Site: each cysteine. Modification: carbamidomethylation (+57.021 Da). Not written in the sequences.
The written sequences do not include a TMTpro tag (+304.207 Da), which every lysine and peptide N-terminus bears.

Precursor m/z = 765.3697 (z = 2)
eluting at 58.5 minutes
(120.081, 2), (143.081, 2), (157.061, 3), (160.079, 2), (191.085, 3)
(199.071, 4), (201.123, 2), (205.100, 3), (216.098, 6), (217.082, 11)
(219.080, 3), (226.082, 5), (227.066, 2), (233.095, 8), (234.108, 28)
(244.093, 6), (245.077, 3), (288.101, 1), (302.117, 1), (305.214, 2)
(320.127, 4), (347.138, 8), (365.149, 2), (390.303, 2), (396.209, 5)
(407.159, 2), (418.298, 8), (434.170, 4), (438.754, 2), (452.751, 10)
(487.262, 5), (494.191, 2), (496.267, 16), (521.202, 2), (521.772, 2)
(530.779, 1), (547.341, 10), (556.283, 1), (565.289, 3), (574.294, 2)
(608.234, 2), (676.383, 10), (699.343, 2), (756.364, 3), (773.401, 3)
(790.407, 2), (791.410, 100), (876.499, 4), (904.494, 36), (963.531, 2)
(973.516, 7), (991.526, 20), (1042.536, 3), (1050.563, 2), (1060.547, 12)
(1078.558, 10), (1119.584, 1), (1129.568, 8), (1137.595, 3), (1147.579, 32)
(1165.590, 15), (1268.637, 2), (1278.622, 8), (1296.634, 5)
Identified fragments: [(234.11, "y2+"), (365.15, "y3+"), (418.30, "b1+"), (547.34, "b2+"), (676.38, "b3+"), (791.41, "b4+"), (904.49, "b5+"), (991.53, "b6+"), (1078.56, "b7+"), (1165.59, "b8+"), (1296.63, "b9+"), (216.10, "y2-H2O+"), (217.08, "y2-NH3+"), (347.14, "y3-H2O+"), (434.17, "y4-H2O+"), (521.20, "y5-H2O+"), (608.23, "y6-H2O+"), (773.40, "b4-H2O+"), (973.52, "b6-H2O+"), (1060.55, "b7-H2O+"), (1147.58, "b8-H2O+"), (1278.62, "b9-H2O+"), (390.30, "a1+"), (876.50, "a5+"), (963.53, "a6+"), (1050.56, "a7+"), (1137.60, "a8+"), (1268.64, "a9+"), (756.36, "parent-H2O++"), (191.09, "internal-SM-CO"), (201.12, "internal-IS"), (205.10, "internal-MT-CO"), (219.08, "internal-SM"), (227.07, "internal-ED-H2O"), (233.10, "internal-MT"), (245.08, "internal-ED"), (302.12, "internal-SMT-H2O"), (320.13, "internal-SMT"), (407.16, "internal-SSMT"), (305.21, "whole tag")]
Matches:
1. LEEDISSSMTN | very strong
Formula: C56[13C]7H105N13[15N]2O26S
Theoretical neutral mass: 1528.7251 Da
Error: -0.2 ppm
Bond coverage: 9 of 10
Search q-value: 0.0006
Organism: Mus musculus
Neutral mass: 1528.725 Da
Order not fixed by the main ion series: T10-N11

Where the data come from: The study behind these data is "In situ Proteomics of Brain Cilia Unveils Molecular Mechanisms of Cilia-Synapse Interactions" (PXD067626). Species of origin: Mus musculus. Sample details: extract: streptavidin-enriched biotinylated proteins; fraction: fraction 1. Digested with trypsin. Fragment ions were generated by HCD.